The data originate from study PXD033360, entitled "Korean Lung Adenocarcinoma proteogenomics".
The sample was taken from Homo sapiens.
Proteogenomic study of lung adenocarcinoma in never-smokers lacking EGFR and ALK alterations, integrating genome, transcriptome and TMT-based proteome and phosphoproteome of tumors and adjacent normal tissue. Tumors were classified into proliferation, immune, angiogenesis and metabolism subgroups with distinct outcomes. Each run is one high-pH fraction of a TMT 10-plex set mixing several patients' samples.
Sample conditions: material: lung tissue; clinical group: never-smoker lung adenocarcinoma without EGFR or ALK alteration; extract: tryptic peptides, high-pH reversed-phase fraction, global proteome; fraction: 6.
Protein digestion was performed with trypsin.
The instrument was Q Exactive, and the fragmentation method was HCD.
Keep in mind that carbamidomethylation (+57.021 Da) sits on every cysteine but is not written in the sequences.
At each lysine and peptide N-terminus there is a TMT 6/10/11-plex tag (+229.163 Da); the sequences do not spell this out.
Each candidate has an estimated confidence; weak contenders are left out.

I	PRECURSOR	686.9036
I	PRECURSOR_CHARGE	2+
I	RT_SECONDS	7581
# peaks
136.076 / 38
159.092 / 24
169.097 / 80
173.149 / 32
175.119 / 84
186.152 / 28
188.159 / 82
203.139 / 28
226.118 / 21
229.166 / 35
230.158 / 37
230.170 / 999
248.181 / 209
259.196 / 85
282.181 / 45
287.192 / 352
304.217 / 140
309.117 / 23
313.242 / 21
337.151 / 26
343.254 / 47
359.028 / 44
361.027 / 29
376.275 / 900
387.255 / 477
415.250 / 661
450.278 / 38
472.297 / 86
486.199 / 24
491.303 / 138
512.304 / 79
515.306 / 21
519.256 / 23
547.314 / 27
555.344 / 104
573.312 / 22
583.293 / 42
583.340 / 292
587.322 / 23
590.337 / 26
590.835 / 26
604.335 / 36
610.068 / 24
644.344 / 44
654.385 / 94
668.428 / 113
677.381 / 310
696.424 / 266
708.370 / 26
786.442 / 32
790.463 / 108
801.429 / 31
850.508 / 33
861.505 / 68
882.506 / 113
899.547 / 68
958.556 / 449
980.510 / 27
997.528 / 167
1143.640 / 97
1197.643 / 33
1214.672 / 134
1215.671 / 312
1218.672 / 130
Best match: GQPALWDK [firm, 99%]
Modified residues: only the fixed ones | Mass error: +0.7 ppm | Matched intensity: 71% | Bonds covered: 7 of 7 | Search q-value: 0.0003 | Neutral mass: 1371.793 Da | Residues the ladder does not order: none
Identified fragments: tag ion = 230.170 | y1 = 376.275 | b2 = 415.250 | a2 = 387.255 | y6 = 958.556 | b1 = 287.192 | y3 = 677.381 | b4 = 583.340 | b5 = 696.424 | b7 = 997.528 | y2 = 491.303 | a5 = 668.428 | b6 = 882.506 | y4 = 790.463 | a4 = 555.344 | a1 = 259.196 | PA internal = 169.097 | b3 = 512.304 | y5 = 861.505 | PAL internal = 282.181 | b7-NH3 = 980.510 | imm W = 159.092 | QP internal = 226.118